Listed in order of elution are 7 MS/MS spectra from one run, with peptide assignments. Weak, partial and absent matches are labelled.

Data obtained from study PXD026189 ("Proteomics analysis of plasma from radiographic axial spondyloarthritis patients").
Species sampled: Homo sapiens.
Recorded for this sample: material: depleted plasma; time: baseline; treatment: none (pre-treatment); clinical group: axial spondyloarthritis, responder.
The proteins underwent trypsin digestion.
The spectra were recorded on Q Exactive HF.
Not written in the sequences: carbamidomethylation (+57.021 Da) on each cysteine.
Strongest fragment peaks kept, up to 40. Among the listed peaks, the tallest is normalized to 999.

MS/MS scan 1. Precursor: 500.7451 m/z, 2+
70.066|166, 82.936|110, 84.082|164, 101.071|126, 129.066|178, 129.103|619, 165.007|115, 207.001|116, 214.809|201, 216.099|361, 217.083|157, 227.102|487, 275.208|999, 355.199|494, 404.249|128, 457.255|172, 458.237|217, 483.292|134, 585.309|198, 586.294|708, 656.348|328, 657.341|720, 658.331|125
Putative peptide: GASQAGAPQ(+0.98)GR
Reliability: strong
Runners-up: none in contention
Interpreted peaks: 70.066 imm P | 101.071 a2 | 129.066 b2 | 216.099 b3 | 458.237 y4 | 586.294 y6

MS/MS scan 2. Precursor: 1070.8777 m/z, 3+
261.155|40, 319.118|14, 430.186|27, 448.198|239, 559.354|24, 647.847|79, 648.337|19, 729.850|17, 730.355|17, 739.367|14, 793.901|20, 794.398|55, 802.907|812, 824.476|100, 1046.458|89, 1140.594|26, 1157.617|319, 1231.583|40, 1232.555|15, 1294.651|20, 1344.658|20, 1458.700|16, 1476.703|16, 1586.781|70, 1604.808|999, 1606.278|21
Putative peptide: unidentified

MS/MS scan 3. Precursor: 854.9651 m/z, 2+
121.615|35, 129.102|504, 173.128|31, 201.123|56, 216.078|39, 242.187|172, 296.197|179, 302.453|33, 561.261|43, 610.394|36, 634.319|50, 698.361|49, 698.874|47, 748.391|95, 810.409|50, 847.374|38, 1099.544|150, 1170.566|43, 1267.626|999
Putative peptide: VTIKPAPETEKRPQD
Reliability: strong
Runners-up: none in contention
Interpreted peaks: 173.128 a2 | 201.123 b2 | 242.187 IK internal | 296.197 b3-H2O | 610.394 b6 | 634.319 y11++ | 698.361 y12++ | 1099.544 y9 | 1170.566 y10 | 1267.626 y11

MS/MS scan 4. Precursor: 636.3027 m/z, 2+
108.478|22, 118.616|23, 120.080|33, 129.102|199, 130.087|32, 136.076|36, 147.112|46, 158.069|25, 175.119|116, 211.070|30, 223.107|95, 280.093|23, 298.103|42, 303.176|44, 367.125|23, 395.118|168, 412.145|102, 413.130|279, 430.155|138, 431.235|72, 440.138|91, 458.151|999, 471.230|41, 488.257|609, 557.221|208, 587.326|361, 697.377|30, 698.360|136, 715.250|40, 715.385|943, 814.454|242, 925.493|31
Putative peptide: SGSD(-18.01)EVQVGQQR
Reliability: very weak
Runners-up: SGSDE(-18.01)VQVGQQR (very weak); S(-18.01)GSDEVQVGQQR (very weak); SGS(-18.01)DEVQVGQQR (very weak)
The fragments leave the site open.
Interpreted peaks for the first candidate: 175.119 y1 | 303.176 y2 | 430.155 a5 | 431.235 y3 | 440.138 b5-H2O | 458.151 b5 | 471.230 y4-NH3 | 488.257 y4 | 557.221 b6 | 587.326 y5 | 698.360 y6-NH3 | 715.385 y6 | 814.454 y7 | 925.493 y8-H2O

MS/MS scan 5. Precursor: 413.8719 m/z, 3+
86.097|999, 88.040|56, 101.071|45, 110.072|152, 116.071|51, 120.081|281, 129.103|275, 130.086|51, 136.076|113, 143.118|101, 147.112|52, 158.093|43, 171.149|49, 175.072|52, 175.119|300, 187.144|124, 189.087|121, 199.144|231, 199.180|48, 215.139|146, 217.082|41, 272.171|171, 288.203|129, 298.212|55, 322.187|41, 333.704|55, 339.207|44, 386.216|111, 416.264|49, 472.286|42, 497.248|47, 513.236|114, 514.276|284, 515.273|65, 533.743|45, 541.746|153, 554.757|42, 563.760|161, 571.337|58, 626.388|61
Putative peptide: LTISEQNIQR with a calcium ion in place of two protons (+37.947 Da); the site is not settled
Reliability: weak
Runners-up: none in contention
Interpreted peaks: 86.097 imm L/I | 101.071 imm Q | 158.093 y1-NH3 | 175.119 y1 | 187.144 a2 | 215.139 b2 | 416.264 y3 | 513.236 y8++ | 554.757 y9-H2O++ | 563.760 y9++

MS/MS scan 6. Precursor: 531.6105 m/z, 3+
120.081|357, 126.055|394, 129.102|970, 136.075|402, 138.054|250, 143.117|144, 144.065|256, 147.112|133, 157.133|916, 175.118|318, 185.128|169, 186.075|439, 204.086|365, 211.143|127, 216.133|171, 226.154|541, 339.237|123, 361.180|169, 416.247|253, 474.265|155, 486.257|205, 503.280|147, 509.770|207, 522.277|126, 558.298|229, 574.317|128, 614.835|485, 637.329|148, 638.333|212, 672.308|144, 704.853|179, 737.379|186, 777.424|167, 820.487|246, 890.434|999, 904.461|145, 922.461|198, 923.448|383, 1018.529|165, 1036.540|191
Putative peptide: AIN(+0.98)EKLGQ(+0.98)YASPTAK
Reliability: strong
Runners-up: none in contention
Interpreted peaks: 129.102 y1-H2O | 136.075 imm Y | 147.112 y1 | 157.133 a2 | 185.128 b2 | 416.247 y4 | 486.257 y5-NH3 | 503.280 y5 | 509.770 y10-H2O++ | 574.317 y6 | 638.333 y12-H2O++ | 704.853 y13++ | 737.379 y7 | 923.448 y9 | 1018.529 y10-H2O | 1036.540 y10

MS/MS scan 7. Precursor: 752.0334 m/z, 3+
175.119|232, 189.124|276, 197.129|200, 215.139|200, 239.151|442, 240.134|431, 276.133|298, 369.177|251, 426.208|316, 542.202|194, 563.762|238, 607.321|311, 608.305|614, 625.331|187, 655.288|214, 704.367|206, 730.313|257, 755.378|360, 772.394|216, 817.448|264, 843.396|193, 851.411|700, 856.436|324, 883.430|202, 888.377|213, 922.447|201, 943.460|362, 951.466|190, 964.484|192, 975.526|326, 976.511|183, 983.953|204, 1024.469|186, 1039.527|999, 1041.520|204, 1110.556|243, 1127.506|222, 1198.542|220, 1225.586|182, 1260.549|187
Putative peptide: QKPDGVFQEDAPVIHQEM(+15.99)IG
Reliability: strong
Runners-up: none in contention
Interpreted peaks: 189.124 y2 | 197.129 PV internal | 239.151 b2-H2O | 240.134 b2-NH3 | 276.133 FQ internal | 369.177 PDGV internal | 542.202 HQEM(+15.99) internal | 563.762 b10-H2O++ | 607.321 b6-H2O | 608.305 b6-NH3 | 625.331 b6 | 704.367 PVIHQE internal | 730.313 y6 | 755.378 b7-NH3 | 772.394 b7 | 843.396 y7 | 883.430 b8-NH3 | 951.466 b17-NH3++ | 975.526 y9-CH4SO | 1024.469 b18-H2O++ | 1039.527 y9 | 1110.556 y10 | 1127.506 b10-NH3 | 1198.542 b11-NH3 | 1225.586 y11